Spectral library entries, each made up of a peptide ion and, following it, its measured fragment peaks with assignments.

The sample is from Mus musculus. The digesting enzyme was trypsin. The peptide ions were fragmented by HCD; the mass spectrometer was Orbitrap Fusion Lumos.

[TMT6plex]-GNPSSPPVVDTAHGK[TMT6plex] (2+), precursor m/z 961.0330
178.201  23
230.170  53 (whole tag)
259.197  6 (a(1))
287.192  20 (b(1))
294.181  8 (int. PPV)
373.240  33 (a(2))
376.276  21 (y(1))
393.250  5 (int. PPVV)
401.235  76 (b(2))
433.297  59 (y(2))
498.288  8 (b(3))
508.277  17 (int. PPVVD)
557.324  13 (a(4))
570.356  54 (y(3))
577.333  6
585.319  35 (b(4))
625.359  14 (y(10)(2+))
625.860  26
641.393  21 (y(4))
642.341  6
644.356  46 (a(5))
654.341  21 (b(5)-H2O)
672.351  70 (b(5))
680.360  7
742.440  47 (y(5))
761.418  5
789.425  6
817.419  7
818.424  7
857.467  19 (y(6))
875.448  7
937.532  6 (a(8))
938.531  11 (y(7)-H2O)
952.527  16
956.536  18 (y(7))
965.524  9 (b(8))
966.526  12
1056.606  7
1064.593  7 (b(9))
1065.594  10
1093.586  8
1095.592  8
1152.656  18 (y(9))
1153.659  27
1179.618  17 (b(10))
1180.622  27
1232.701  10
1249.709  44 (y(10))
1250.711  100
1281.670  11
1319.733  6
1336.742  7 (y(11))
1337.743  19
1351.703  7 (b(12))
1352.707  17
1424.773  7
1489.765  9
1520.827  8 (y(13))
1521.827  36
1692.892  8
1749.920  6
1763.926  21
1766.937  20
1767.935  24
Posterior probability: 0.99